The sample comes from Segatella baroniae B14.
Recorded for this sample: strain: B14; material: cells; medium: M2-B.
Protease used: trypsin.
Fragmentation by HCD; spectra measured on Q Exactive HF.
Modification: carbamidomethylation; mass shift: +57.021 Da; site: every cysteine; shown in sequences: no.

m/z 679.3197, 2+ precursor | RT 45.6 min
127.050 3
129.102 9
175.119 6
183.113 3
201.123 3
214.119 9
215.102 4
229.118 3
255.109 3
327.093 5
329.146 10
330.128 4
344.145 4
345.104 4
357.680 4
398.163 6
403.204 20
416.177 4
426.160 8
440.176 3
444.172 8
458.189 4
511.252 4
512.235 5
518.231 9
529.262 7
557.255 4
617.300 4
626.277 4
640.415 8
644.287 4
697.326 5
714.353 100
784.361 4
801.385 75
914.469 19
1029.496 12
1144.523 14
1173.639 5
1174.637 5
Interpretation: GGVDDLSPVDNNR (99%)
PTMs: none; Formula: C54H88N18O23; Calculated mass: 1356.6270 Da; Backbone bonds with an ion: 9 of 12; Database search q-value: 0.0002; Protein match: Putative immunoreactive 42kD antigen PG33 (PBR_2058, D8DWM4); Precursor neutral mass: 1356.625 Da
Fragment ions:
ion	m/z
y1	175.119
internal LS-H2O	183.113
internal LS	201.123
b3	214.119
internal VD	215.102
internal DL	229.118
b4	329.146
internal VDD	330.128
internal DDL	344.145
y6^2	357.680
y3	403.204
a5	416.177
b5-H2O	426.160
b5	444.172
y4	518.231
a6	529.262
b6	557.255
y5	617.300
b7-H2O	626.277
b7	644.287
y6-NH3	697.326
y6	714.353
y7-NH3	784.361
y7	801.385
y8	914.469
y9	1029.496
y10	1144.523